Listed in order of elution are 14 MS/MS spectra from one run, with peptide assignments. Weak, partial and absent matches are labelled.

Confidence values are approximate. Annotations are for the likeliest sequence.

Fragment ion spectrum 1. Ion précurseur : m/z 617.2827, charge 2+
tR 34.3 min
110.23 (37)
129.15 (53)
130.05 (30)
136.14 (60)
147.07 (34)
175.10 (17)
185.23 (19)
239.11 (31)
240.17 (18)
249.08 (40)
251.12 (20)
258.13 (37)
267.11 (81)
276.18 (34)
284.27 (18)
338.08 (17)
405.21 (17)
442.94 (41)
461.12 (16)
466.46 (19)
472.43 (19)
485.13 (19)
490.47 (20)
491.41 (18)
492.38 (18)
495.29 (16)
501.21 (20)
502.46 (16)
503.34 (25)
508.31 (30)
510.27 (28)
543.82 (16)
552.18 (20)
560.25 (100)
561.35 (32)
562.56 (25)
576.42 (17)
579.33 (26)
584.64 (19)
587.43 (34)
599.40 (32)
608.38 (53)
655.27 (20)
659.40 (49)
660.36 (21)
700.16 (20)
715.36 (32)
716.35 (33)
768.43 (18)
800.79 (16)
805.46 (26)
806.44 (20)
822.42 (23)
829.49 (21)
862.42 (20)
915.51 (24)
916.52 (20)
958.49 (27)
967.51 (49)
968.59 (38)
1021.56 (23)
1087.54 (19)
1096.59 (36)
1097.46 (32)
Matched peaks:
ion	m/z
y1	147.07
y2	276.18
y3	405.21
y4	508.31
y5	655.27
y6	768.43
y8	967.51
y9	1096.59
b2	267.11
b3	338.08
b5	579.33
b7	829.49
b8	958.49
b9	1087.54
y1-H2O	129.15
b2-H2O	249.08
a2	239.11
prec-H2O++	608.38
y8 isotope	968.59
y9 isotope	1097.46
Ranking:
#1 HEAQLFCEEK (prob. 90%)

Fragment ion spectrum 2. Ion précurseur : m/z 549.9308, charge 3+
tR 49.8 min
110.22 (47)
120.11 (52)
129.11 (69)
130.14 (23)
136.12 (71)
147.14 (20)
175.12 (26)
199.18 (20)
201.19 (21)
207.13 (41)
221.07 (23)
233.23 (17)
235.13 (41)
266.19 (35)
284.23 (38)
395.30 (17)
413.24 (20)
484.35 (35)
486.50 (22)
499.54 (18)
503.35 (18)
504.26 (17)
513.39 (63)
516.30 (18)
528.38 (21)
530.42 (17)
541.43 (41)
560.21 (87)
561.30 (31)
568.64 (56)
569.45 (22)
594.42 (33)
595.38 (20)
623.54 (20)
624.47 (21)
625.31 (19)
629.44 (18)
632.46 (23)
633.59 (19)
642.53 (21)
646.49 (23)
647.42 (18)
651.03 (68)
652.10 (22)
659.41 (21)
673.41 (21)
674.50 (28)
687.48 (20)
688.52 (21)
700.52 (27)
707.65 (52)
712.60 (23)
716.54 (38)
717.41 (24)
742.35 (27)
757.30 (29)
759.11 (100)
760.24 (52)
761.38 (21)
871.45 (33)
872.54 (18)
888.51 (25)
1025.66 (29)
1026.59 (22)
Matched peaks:
ion	m/z
y1	147.14
y2	284.23
y3	413.24
y4	484.35
y8	1025.66
y8++	513.39
y10++	651.03
y11++	707.65
y12++	759.11
b2	235.13
y1-H2O	129.11
y2-H2O	266.19
y3-H2O	395.30
a2	207.13
y7 or b7	888.51
Imm-H	110.22
Imm-F	120.11
Imm-Y	136.12
y8 isotope	1026.59
Ranking:
#1 MCIFQHQYLAEHK (prob. 90%)

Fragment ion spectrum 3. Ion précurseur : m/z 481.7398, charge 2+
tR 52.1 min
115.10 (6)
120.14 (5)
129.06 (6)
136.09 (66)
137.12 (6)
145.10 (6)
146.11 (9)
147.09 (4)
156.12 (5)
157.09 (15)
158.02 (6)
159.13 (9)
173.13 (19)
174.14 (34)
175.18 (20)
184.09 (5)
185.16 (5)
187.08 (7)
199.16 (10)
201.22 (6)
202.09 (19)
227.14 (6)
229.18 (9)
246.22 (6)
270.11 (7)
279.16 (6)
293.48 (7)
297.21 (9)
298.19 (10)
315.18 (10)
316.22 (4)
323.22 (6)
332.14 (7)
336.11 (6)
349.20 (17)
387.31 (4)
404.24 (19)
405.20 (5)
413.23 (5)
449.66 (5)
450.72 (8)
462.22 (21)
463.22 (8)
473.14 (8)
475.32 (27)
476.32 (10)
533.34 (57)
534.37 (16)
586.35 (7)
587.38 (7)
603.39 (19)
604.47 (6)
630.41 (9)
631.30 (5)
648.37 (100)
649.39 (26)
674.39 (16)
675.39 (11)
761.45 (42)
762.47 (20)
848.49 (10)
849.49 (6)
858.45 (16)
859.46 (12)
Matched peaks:
ion	m/z
y1	175.18
y2	246.22
y3	349.20
y4	462.22
y5	533.34
y6	648.37
y7	761.45
y8	848.49
b2	202.09
b3	315.18
y1-H2O	157.09
y2-NH3	229.18
y3-NH3	332.14
b2-H2O	184.09
b2-NH3	185.16
b3-H2O	297.21
b3-NH3	298.19
b4-NH3	413.23
a2	174.14
a6	586.35
y4 isotope	463.22
y5 isotope	534.37
y6 isotope	649.39
y7 isotope	762.47
y8 isotope	849.49
Ranking:
#1 NSLDALCAR (prob. 90%)

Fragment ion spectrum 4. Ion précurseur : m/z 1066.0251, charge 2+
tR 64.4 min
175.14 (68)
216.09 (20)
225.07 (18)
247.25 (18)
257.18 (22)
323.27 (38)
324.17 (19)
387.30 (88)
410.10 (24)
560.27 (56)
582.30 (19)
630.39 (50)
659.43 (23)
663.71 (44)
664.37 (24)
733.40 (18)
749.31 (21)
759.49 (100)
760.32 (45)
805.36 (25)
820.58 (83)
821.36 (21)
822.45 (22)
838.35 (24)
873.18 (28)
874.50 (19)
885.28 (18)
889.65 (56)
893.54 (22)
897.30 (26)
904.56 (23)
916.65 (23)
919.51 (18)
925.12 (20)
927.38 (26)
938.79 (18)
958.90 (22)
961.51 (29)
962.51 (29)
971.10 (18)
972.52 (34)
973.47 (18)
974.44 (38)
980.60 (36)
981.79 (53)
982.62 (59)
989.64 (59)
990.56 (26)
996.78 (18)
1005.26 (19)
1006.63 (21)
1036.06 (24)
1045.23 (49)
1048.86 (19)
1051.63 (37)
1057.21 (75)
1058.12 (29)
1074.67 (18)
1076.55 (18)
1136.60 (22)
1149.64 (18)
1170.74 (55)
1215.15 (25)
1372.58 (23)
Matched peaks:
ion	m/z
y1	175.14
y3	387.30
y5	630.39
y6	759.49
y7	874.50
y10	1170.74
y14++	820.58
y15++	885.28
b2	216.09
b7	805.36
b8	961.51
b12	1372.58
y2-NH3	257.18
b6-NH3	659.43
prec-H2O++	1057.21
y6 isotope	760.32
Ranking:
#1 SQFEALERPQADEQDIVR (prob. 99%)
Calculated mass: 2130.0342 Da
Backbone bonds with an ion: 10 of 17

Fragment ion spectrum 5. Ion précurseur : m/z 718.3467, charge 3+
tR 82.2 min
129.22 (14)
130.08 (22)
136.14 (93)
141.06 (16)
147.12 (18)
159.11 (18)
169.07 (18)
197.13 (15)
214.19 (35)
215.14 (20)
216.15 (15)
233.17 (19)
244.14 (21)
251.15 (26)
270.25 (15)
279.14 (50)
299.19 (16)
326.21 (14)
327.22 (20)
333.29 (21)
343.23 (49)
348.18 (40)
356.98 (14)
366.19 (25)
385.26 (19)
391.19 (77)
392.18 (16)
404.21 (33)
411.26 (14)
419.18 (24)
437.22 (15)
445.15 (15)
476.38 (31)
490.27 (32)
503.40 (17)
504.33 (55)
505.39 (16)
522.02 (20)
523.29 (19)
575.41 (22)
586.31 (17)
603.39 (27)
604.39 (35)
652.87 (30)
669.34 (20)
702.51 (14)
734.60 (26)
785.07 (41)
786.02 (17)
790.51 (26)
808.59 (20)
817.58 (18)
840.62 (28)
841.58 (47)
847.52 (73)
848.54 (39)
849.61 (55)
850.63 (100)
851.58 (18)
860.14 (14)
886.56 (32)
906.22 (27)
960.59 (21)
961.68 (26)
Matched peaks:
ion	m/z
y1	147.12
y5	523.29
y8	886.56
y10++	522.02
y12++	652.87
y13++	734.60
y13+++	490.27
y14++	785.07
y15++	849.61
y16++	906.22
y16+++	604.39
b2	214.19
b3	343.23
y1-H2O	129.22
b2-NH3	197.13
b3-NH3	326.21
b6-NH3	669.34
Imm-Y	136.14
Ranking:
#1 VNEIETYM[+15.9949]DGVHLICTTAK (prob. 90%)

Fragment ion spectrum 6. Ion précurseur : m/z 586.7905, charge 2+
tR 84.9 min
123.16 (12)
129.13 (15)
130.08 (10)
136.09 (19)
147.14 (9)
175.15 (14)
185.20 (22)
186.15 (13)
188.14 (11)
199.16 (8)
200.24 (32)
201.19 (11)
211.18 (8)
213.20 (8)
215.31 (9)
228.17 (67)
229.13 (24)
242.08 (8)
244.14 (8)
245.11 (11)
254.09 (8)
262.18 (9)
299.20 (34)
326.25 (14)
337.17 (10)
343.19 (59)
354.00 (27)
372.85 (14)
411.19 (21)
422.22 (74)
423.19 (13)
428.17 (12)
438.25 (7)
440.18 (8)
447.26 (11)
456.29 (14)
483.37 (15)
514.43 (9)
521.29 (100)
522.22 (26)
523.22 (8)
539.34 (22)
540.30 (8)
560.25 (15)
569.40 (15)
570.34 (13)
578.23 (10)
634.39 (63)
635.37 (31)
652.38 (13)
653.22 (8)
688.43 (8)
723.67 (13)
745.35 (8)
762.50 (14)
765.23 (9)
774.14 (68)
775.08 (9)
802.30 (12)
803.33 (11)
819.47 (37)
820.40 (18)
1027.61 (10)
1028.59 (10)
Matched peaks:
ion	m/z
y1	175.15
y2	262.18
y4	422.22
y5	521.29
y6	634.39
y7	762.50
y8	819.47
b4	411.19
b5	539.34
b6	652.38
y2-H2O	244.14
y7-NH3	745.35
b3-NH3	337.17
a2	213.20
a3	326.25
y4 isotope	423.19
b5 isotope	540.30
y6 isotope	635.37
y8 isotope	820.40
Ranking:
#1 [-17.0265]-QEIGQIVGCSR (prob. 90%)

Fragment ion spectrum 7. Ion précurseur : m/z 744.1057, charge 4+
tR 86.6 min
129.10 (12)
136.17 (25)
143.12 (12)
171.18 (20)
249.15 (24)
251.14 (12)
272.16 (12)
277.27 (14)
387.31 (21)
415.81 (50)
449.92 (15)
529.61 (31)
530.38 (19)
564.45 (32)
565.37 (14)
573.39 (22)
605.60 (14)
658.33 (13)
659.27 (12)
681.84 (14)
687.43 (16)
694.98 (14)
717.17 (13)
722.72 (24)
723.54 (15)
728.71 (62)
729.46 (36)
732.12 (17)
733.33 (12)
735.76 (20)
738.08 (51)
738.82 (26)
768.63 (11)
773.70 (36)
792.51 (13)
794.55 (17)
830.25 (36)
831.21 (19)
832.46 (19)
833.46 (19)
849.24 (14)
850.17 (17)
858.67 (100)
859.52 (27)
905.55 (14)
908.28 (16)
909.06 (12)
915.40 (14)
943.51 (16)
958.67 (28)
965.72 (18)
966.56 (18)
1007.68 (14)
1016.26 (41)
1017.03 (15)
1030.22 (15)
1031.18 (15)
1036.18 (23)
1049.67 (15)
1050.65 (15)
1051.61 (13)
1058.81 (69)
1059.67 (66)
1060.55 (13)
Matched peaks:
ion	m/z
y15++	830.25
y16++	858.67
y17++	915.40
y18++	958.67
y19++	1016.26
b7++	415.81
b9	1058.81
y14++ or b6	773.70
b8 or b26+++	943.51
Imm-Y	136.17
Ranking:
#1 RHCMMNGLDSIGLTLQHDDAIAAYEAK (prob. 90%)

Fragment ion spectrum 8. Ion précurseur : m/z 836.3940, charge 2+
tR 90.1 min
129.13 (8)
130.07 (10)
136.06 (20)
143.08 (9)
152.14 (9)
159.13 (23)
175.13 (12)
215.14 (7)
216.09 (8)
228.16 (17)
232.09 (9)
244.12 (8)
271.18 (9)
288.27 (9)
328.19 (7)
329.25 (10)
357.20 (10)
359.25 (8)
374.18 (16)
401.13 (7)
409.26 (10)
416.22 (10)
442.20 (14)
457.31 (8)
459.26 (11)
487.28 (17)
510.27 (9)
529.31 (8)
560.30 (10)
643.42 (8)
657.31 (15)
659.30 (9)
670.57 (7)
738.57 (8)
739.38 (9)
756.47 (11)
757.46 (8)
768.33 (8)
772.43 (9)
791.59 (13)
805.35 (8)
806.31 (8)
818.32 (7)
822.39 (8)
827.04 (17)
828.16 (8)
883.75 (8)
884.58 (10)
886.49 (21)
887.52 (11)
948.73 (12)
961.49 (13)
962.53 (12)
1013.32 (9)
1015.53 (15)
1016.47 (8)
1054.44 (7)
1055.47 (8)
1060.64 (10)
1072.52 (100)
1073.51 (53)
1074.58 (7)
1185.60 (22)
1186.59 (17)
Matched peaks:
ion	m/z
y1	175.13
y3	409.26
y4	510.27
y6	772.43
y7	886.49
y9	1072.52
y10	1185.60
b2	143.08
b3	271.18
b4	374.18
b5	487.28
y9-H2O	1054.44
y9-NH3	1055.47
b4-NH3	357.20
b8-H2O	768.33
a5	459.26
y5 or b7	657.31
y8 or b10	1015.53
y7 isotope	887.52
y9 isotope	1073.51
y10 isotope	1186.59
Ranking:
#1 AAQCLLGENDFTSFR (prob. 70%)
#2 AAQCLIGENDFTSFR (prob. 20%)
Leucine and isoleucine cannot be told apart here.

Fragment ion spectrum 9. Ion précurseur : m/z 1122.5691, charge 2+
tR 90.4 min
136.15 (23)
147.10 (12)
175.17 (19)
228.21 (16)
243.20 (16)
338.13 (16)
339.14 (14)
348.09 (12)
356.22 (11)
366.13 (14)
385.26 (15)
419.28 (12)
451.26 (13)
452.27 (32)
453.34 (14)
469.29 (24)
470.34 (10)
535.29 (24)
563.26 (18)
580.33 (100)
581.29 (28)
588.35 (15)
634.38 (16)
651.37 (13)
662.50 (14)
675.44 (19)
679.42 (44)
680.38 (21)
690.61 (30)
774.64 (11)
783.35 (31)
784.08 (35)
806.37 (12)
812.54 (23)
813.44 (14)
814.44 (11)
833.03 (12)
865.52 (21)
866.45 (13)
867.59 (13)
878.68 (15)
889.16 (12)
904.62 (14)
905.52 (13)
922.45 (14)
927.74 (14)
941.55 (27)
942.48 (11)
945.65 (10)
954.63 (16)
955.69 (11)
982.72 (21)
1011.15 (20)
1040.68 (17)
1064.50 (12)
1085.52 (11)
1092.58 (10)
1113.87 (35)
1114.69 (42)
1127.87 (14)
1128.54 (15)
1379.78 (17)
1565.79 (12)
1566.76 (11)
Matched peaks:
ion	m/z
y1	175.17
y3	451.26
y4	588.35
y5	675.44
y6	812.54
y7	941.55
y8	1040.68
y12	1379.78
y12++	690.61
y13	1565.79
y13++	783.35
y14++	833.03
b3	338.13
b4	452.27
b5	580.33
b6	679.42
b7	865.52
b8	922.45
b5-NH3	563.26
b6-NH3	662.50
b8-H2O	904.62
a6	651.37
prec-H2O++	1113.87
Imm-Y	136.15
b5 isotope	581.29
b6 isotope	680.38
y6 isotope	813.44
b7 isotope	866.45
y7 isotope	942.48
y13 isotope	1566.76
Ranking:
#1 [Gln->pyro-Glu]-QLLNQVWGPNAVEHSHYLR (prob. 99%)
Calculated mass: 2243.1236 Da
Backbone bonds with an ion: 13 of 18

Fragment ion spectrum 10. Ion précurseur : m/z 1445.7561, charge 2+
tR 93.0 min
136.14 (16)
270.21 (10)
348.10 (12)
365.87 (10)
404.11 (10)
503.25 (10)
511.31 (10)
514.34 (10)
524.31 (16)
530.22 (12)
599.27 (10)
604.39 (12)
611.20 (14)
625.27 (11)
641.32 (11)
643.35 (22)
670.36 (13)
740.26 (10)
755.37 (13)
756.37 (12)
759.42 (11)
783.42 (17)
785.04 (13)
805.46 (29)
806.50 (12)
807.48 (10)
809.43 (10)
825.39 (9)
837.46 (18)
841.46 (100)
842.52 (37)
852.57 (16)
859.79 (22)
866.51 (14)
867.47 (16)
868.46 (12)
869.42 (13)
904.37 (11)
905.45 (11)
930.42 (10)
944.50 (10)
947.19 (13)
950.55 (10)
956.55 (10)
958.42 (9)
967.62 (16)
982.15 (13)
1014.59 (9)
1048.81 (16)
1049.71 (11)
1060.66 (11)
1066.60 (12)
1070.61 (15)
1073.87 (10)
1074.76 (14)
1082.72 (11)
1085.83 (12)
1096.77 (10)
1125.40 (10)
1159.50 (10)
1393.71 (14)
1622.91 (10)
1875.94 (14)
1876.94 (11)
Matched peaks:
ion	m/z
y4	524.31
y7	841.46
y8	956.55
y9	1070.61
y12	1393.71
y15	1622.91
y16++	869.42
b6	670.36
b7	783.42
b9	967.62
b10	1066.60
b8-NH3	837.46
b9-NH3	950.55
a7	755.37
Imm-Y	136.14
y7 isotope	842.52
Ranking:
#1 LQEGQNIALVSDAGTPLINDPGYHLVR (prob. 90%)
Calculated mass: 2889.4985 Da
Backbone bonds with an ion: 11 of 26

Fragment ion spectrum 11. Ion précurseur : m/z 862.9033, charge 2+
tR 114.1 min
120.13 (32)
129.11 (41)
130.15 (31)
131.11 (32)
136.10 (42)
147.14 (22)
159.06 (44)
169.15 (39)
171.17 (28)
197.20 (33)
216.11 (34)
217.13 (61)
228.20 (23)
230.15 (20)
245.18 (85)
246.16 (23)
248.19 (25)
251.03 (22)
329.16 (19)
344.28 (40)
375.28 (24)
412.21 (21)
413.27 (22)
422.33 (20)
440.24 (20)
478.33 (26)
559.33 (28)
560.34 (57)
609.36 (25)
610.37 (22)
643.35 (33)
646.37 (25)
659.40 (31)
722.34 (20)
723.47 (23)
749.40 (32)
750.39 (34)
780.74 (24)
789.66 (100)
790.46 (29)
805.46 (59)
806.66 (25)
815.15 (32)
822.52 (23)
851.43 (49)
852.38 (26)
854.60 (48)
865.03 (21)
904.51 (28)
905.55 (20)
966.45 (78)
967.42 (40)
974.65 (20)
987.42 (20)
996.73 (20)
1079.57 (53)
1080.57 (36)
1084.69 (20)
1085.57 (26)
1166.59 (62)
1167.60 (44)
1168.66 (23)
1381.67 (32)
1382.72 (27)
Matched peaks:
ion	m/z
y4	478.33
y5	609.36
y6	722.34
y7	851.43
y8	966.45
y9	1079.57
y10	1166.59
y12	1381.67
y14++	789.66
b2	245.18
b3	344.28
b5	559.33
b6	646.37
b2-NH3	228.20
b4-H2O	413.27
a2	217.13
y7 isotope	852.38
y8 isotope	967.42
y9 isotope	1080.57
y10 isotope	1167.60
y12 isotope	1382.72
Ranking:
#1 FPVSQSIDELMEACR (prob. 90%)

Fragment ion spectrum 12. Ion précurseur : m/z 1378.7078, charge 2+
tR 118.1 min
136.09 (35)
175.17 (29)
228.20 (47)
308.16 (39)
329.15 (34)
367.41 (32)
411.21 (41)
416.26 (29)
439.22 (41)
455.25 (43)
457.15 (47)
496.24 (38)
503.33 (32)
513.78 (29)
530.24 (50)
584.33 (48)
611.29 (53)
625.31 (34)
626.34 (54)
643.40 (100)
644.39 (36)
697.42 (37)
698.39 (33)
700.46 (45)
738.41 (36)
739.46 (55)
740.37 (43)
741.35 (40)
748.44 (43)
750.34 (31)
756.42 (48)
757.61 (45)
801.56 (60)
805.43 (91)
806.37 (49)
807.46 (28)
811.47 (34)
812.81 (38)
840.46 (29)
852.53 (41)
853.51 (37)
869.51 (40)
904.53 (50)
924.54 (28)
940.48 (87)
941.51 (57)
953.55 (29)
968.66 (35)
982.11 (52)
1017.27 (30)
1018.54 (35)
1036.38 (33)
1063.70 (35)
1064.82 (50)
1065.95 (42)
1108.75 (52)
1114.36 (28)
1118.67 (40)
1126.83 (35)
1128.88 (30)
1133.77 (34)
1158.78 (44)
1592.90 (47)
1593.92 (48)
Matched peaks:
ion	m/z
y1	175.17
y6	700.46
y7	801.56
y9	1063.70
b3	308.16
b4	455.25
b5	584.33
b6	697.42
b7	811.47
b8	940.48
b8 isotope	941.51
Ranking:
#1 IGHFELNEPAAQISWFDTPLTLTR (prob. 99%)
Calculated mass: 2755.3970 Da
Backbone bonds with an ion: 10 of 23

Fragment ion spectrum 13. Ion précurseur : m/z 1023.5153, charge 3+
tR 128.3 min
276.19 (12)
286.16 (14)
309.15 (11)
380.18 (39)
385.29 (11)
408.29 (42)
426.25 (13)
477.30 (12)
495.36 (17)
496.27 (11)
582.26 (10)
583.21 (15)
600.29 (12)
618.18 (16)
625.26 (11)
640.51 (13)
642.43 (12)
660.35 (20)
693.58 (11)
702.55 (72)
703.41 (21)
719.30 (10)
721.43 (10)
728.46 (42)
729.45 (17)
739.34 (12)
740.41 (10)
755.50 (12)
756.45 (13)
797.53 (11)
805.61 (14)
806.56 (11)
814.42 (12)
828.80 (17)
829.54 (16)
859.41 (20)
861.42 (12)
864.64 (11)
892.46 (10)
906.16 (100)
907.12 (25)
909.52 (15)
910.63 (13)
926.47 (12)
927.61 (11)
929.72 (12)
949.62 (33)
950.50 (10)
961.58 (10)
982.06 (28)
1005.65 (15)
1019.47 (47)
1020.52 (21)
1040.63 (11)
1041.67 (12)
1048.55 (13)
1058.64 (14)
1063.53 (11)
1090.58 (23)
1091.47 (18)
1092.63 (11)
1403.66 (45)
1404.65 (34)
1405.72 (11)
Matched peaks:
ion	m/z
y2	276.19
y6	728.46
y7	859.41
y9	1019.47
y10	1090.58
y13	1403.66
y13++	702.55
y16++	828.80
y18++	906.16
y19++	949.62
b3	286.16
b6	618.18
b8	814.42
b10	1058.64
b15++	755.50
b6-H2O	600.29
b9-H2O	909.52
y6 isotope	729.45
y9 isotope	1020.52
y10 isotope	1091.47
y13 isotope	1404.65
Ranking:
#1 LATMSNPVLMLSPGPGVPSEAGCMPELLTR (prob. 90%)

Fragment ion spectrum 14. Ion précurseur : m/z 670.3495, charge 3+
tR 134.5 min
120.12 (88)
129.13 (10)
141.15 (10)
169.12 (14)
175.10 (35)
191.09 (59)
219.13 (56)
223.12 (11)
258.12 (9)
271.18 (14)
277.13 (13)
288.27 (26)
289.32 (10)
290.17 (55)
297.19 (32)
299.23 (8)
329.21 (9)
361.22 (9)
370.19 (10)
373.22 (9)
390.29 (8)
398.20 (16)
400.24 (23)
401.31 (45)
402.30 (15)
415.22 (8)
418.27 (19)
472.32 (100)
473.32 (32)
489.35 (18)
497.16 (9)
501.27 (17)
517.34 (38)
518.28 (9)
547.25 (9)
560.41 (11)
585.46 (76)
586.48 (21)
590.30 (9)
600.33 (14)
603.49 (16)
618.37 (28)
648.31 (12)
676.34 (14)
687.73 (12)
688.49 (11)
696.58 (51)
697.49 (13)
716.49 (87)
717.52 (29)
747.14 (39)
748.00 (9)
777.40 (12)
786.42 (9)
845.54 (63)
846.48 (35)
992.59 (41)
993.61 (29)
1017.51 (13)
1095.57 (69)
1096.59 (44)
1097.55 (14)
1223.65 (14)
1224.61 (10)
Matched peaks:
ion	m/z
y1	175.10
y2	288.27
y3	401.31
y4	472.32
y5	585.46
y6	716.49
y7	845.54
y8	992.59
y9	1095.57
y10	1223.65
y11++	648.31
y12++	696.58
y13++	747.14
b2	219.13
b3	290.17
b4	361.22
b5	418.27
b6	517.34
b7	618.37
b9	786.42
b11	1017.51
y2-NH3	271.18
y10-H2O++	603.49
b5-H2O	400.24
b7-H2O	600.33
a2	191.09
a5	390.29
a6	489.35
Imm-F	120.12
y3 isotope	402.30
y4 isotope	473.32
b6 isotope	518.28
y5 isotope	586.48
y6 isotope	717.52
y7 isotope	846.48
y8 isotope	993.61
y9 isotope	1096.59
y10 isotope	1224.61
Ranking:
#1 AFAAGVTPAQCFEMLALIR (prob. 90%)

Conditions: Digested with trypsin. Data were collected with HCD fragmentation on Orbitrap Fusion. Expect fragment mass errors of up to 0.5 m/z.